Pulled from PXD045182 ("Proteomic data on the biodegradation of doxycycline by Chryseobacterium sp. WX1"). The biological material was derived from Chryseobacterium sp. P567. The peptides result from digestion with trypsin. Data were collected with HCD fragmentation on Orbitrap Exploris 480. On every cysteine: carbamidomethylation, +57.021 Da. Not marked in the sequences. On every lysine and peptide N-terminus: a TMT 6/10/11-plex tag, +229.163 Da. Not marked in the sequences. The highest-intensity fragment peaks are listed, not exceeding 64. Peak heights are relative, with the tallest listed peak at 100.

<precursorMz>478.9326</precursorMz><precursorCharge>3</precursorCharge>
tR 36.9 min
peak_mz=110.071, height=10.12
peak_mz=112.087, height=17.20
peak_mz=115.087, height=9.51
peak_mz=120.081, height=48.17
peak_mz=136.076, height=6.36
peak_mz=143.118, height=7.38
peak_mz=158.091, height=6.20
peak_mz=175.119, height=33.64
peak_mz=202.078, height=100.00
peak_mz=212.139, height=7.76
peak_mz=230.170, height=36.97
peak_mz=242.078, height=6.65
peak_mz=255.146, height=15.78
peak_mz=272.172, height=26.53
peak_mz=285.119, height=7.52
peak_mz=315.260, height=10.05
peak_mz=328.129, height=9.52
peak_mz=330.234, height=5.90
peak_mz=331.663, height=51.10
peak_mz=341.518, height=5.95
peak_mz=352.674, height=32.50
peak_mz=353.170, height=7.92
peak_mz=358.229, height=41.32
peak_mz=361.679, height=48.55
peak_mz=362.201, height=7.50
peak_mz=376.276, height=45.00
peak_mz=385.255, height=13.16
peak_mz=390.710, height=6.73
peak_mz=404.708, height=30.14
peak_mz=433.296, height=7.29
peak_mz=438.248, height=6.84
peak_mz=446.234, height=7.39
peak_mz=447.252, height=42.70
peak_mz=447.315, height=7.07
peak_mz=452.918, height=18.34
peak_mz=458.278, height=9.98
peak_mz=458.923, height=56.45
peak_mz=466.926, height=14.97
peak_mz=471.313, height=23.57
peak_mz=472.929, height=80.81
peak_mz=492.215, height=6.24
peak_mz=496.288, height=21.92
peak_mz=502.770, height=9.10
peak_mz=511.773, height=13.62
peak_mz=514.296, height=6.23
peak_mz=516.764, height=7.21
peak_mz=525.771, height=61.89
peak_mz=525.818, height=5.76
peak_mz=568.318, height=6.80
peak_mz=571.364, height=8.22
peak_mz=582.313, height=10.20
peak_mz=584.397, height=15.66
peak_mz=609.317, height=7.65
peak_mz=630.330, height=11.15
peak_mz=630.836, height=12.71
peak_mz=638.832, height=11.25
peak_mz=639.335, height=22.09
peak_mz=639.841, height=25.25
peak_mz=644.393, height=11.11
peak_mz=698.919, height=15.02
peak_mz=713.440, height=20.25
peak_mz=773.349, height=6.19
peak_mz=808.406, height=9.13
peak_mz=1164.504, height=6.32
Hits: unassigned
Measured neutral mass: 1433.776 Da